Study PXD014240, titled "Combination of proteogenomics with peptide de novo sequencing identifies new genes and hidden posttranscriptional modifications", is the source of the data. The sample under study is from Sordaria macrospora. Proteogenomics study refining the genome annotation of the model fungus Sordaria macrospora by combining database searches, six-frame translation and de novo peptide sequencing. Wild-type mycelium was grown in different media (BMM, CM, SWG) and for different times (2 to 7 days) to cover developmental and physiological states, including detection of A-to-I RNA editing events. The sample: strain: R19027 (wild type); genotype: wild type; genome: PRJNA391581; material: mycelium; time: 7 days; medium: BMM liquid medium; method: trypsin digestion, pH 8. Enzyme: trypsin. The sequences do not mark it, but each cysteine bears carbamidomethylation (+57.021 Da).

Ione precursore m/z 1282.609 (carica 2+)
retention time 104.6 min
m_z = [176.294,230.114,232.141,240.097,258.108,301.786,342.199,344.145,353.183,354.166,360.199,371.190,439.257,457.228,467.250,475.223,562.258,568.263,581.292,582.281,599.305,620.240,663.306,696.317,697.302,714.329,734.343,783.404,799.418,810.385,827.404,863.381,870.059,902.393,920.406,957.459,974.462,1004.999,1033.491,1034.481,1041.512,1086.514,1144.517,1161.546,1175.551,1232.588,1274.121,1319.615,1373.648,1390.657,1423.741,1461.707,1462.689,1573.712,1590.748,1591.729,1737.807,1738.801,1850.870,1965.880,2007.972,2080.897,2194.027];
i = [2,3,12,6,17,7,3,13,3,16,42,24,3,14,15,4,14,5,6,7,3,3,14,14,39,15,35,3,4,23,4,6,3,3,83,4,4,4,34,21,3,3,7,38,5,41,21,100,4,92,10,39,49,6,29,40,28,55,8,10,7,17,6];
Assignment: QELLDDIFEAASAQLGEATSDQGR, 99%
PTMs: none
Calculated mass: 2563.2038 Da
Share of listed intensity explained: 81%
Protein match: Vacuolar ATP synthase subunit E (SMACR_05215, A0A8S8ZQT9)
Residues: 92-115
Organism: Sordaria macrospora
Precursor neutral mass: 2563.203 Da
Matched peaks: a2 (230.114) | y2 (232.141) | b2-H2O (240.097) | b2 (258.108) | int LDD (344.145) | b3-H2O (353.183) | b3-NH3 (354.166) | y3 (360.199) | b3 (371.190) | int LLDD (457.228) | b4-NH3 (467.250) | y4 (475.223) | y5 (562.258) | b5-H2O (581.292) | b5-NH3 (582.281) | b5 (599.305) | y6 (663.306) | b6-H2O (696.317) | b6-NH3 (697.302) | b6 (714.329) | y7 (734.343) | a7 (799.418) | b7-NH3 (810.385) | b7 (827.404) | y8 (863.381) | y9-H2O (902.393) | y9 (920.406) | b8-NH3 (957.459) | y19-H2O^2+ (974.462) | y10 (1033.491) | b9-NH3 (1086.514) | y11-NH3 (1144.517) | y11 (1161.546) | y12 (1232.588) | y13 (1319.615) | y14-NH3 (1373.648) | y14 (1390.657) | y15 (1461.707) | y16-NH3 (1573.712) | y16 (1590.748) | y17 (1737.807) | y17 iso1 (1738.801) | y18 (1850.870) | y21 (2194.027)